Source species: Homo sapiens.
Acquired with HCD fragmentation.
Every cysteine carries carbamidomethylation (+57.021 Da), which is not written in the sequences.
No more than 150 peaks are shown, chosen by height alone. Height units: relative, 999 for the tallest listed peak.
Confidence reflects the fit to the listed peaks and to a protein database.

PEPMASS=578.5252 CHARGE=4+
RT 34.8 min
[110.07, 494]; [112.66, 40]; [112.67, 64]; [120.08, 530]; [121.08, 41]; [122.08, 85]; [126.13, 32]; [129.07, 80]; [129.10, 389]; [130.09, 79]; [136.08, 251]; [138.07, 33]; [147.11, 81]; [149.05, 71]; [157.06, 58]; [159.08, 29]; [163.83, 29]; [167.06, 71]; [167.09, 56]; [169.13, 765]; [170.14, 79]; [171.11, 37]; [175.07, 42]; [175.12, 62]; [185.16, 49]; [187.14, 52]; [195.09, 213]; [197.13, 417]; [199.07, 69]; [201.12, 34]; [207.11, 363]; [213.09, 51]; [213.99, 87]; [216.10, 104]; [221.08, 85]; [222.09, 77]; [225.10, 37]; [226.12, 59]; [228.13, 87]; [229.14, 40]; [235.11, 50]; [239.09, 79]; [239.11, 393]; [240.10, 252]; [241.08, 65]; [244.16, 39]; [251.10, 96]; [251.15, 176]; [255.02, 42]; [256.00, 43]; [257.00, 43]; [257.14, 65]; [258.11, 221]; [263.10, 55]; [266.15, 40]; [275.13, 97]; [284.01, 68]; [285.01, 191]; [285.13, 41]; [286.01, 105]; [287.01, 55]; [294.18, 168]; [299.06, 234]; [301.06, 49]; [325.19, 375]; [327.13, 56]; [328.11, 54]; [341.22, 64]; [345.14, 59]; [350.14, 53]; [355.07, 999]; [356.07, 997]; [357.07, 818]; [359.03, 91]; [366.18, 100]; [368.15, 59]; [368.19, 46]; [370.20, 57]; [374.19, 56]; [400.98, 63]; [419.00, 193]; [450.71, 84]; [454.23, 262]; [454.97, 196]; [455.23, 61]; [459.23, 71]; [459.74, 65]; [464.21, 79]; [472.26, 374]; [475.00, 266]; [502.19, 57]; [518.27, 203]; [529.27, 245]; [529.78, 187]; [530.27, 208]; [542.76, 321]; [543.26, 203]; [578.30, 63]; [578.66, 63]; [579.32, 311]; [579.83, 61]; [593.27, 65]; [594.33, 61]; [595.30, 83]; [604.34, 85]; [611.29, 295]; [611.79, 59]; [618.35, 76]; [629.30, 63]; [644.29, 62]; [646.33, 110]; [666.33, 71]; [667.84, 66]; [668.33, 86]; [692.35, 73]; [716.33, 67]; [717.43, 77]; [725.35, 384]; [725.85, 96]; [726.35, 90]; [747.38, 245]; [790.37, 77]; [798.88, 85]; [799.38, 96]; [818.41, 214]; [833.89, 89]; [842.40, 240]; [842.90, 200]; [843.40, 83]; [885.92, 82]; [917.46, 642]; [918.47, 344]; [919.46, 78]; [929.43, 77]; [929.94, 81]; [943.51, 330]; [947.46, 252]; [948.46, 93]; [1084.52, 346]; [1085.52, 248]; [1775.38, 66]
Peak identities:
| m/z | ion |
|---|---|
| 147.11 | y1 +K |
| 294.18 | y2 +F |
| 518.27 | y4 +SH |
| 646.33 | y5 +Q |
| 747.38 | y6 +T |
| 374.19 | y6++ |
| 818.41 | y7 +A |
| 947.46 | y8 +E |
| 1084.52 | y9 +H |
| 542.76 | y9++ |
| 611.29 | y10++ +H |
| 667.84 | y11++ +L |
| 725.35 | y12++ +D |
| 798.88 | y13++ +F |
| 842.40 | y14++ +S |
| 885.92 | y15++ +S |
| 929.43 | y16++ +S |
| 197.13 | b2 +PV |
| 325.19 | b3 +Q |
| 454.23 | b4 +E |
| 129.10 | y1-H2O |
| 130.09 | y1-NH3 |
| 629.30 | y5-NH3 |
| 716.33 | y12-H2O++ |
| 790.37 | y13-NH3++ |
| 833.89 | y14-NH3++ |
| 169.13 | a2 |
| 327.13 | int(QES-H2O) |
| 345.14 | int(QES) |
| 350.14 | int(SFD) |
| 366.18 | int(DLH) |
| 110.07 | H immonium |
| 120.08 | F immonium |
| 121.08 | F immonium 13C |
| 170.14 | a2 13C |
| 455.23 | b4 13C |
| 543.26 | y9++ 13C |
| 611.79 | y10++ 13C |
| 668.33 | y11++ 13C |
| 725.85 | y12++ 13C |
| 799.38 | y13++ 13C |
| 842.90 | y14++ 13C |
| 843.40 | y14++ 13C2 |
| 929.94 | y16++ 13C |
| 948.46 | y8 13C |
| 1085.52 | y9 13C |
First choice: PVQESSSFDLHHEATQSHFK - 99%
PTMs: none
Calculated mass: 2310.0665 Da
Share of listed intensity explained: 40%
Taxon: Homo sapiens
Order taken from the database: P1-V2, S17-H18